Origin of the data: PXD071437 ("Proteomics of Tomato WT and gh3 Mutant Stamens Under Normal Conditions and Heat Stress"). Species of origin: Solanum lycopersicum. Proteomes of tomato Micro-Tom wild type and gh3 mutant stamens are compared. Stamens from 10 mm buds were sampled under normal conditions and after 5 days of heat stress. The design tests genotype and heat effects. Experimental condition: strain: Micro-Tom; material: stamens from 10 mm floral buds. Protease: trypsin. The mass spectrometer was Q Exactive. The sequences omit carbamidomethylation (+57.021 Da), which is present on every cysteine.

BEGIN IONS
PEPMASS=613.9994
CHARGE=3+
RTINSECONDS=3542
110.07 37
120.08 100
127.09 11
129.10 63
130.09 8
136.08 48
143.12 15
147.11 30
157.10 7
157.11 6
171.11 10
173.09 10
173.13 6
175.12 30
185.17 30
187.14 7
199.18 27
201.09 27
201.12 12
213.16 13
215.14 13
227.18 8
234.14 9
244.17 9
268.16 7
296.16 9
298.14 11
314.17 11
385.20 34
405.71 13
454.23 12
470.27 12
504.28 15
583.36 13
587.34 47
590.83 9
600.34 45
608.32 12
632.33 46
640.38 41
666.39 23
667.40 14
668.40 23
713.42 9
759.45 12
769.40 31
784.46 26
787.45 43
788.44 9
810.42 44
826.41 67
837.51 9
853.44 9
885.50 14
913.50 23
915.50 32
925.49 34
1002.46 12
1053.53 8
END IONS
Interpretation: RIEAIGFQVGHQLSER (confidence 99%)
Modified residues: none | Calculated monoisotopic mass: 1838.9751 Da | Mass error: +0.7 ppm | Share of listed intensity explained: 56% | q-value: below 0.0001 | Protein match: Uncharacterized protein (A0A3Q7GZN1) | Position in protein: 51-66 | Precursor neutral mass: 1838.976 Da | Order taken from the database: R1-A4, L13-E15
Marked peaks: {"y1 +R": 175.12, "y4 +LSE": 504.28, "y5 +Q": 632.33, "y6 +H": 769.40, "y6²⁺": 385.20, "y7 +G": 826.41, "y8 +V": 925.49, "y9 +Q": 1053.53, "b4": 470.27, "b5 +I": 583.36, "b6 +G": 640.38, "b7 +F": 787.45, "b8 +Q": 915.50, "y1-H2O": 157.11, "b2-NH3²⁺": 127.09, "p-NH3³⁺": 608.32, "VG-CO internal": 129.10, "IG-CO internal": 143.12, "VG internal": 157.10, "IG internal": 171.11, "EA-CO internal": 173.09, "LS-CO internal": 173.13, "EA internal": 201.09, "LS internal": 201.12, "IEA-H2O internal": 296.16, "IEA internal": 314.17, "imm. H": 110.07, "imm. F": 120.08}